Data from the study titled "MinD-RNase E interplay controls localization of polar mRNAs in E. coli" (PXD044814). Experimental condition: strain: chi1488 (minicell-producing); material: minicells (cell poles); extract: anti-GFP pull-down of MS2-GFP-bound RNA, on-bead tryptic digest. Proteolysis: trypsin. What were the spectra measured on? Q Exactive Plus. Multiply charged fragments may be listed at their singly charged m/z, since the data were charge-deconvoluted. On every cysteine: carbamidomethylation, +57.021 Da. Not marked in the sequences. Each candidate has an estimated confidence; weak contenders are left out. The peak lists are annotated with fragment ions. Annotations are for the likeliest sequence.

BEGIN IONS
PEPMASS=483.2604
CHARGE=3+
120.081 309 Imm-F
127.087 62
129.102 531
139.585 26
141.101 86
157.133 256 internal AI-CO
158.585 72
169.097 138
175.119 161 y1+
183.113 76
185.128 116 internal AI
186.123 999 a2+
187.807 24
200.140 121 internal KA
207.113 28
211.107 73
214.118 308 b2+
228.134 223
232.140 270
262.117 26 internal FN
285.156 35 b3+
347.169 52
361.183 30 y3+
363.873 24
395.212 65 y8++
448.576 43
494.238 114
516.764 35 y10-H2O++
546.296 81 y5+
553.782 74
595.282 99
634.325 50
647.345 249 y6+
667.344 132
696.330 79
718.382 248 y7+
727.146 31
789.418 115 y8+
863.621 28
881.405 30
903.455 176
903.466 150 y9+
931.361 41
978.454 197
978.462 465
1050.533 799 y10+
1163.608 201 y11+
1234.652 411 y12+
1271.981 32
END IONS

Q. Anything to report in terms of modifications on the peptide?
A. No, there is none to report.

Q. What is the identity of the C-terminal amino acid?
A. Arginine, R.

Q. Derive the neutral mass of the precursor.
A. 1446.759 Da, from (m/z − 1.00728) × 3.

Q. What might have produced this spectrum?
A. NVAIFNAATGKADR, very high

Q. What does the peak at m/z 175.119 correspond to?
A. The signal at m/z 175.119 corresponds to y1+, namely the last residue (R), charge 1+.

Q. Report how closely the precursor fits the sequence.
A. The mass error is +1.0 ppm, as the calculated m/z is 483.2599.